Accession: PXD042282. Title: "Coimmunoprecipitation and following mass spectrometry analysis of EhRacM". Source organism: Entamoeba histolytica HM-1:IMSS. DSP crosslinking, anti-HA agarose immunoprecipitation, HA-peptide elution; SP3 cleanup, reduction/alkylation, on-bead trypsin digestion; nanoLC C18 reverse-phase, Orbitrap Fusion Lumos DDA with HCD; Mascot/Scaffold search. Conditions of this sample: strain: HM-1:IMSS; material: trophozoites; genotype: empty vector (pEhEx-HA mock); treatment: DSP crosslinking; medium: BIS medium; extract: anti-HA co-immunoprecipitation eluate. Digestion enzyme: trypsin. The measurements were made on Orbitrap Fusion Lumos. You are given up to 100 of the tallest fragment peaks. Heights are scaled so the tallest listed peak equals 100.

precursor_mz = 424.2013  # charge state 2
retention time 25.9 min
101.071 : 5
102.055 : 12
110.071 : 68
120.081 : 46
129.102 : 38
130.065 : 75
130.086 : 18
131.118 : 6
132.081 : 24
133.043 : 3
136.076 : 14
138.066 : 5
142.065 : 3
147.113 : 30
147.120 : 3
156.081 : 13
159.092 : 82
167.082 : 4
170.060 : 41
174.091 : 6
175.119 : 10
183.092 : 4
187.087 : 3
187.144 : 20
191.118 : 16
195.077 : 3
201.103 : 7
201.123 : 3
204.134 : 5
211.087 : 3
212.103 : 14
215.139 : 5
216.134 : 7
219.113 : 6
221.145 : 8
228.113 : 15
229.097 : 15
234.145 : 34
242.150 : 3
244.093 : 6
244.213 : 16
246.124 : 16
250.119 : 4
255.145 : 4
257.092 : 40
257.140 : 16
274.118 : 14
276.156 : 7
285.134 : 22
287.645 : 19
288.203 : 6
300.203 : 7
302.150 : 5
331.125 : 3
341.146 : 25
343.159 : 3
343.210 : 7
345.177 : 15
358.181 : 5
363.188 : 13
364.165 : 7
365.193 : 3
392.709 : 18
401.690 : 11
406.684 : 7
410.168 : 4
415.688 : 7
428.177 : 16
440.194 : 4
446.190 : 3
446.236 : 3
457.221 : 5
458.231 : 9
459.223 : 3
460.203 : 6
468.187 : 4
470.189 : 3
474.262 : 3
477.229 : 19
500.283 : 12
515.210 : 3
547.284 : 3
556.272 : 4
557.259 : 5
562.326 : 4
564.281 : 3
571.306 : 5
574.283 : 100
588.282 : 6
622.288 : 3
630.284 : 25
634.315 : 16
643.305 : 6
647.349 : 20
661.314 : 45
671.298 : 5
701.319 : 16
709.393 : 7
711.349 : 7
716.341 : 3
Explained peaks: 147.113: y1+ | 234.145: y2+ | 363.188: y3+ | 477.229: y4+ | 574.283: y5+ | 287.645: y5++ | 661.314: y6+ | 274.118: b2+ | 129.102: y1-H2O+ | 130.086: y1-NH3+ | 216.134: y2-H2O+ | 345.177: y3-H2O+ | 459.223: y4-H2O+ | 460.203: y4-NH3+ | 556.272: y5-H2O+ | 557.259: y5-NH3+ | 643.305: y6-H2O+ | 468.187: b4-NH3+ | 246.124: a2+ | 415.688: parent-NH3++ | 331.125: int. NES | 341.146: int. PNE | 428.177: int. SPNE | 102.055: immonium E | 159.092: immonium W
First choice: WSPNESK (almost certain, 99%)
Modified residues: none | Precursor error: +1.0 ppm | Intensity explained: 40% | Bond coverage: 6 of 6 | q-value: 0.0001 | Residues the ladder does not order: none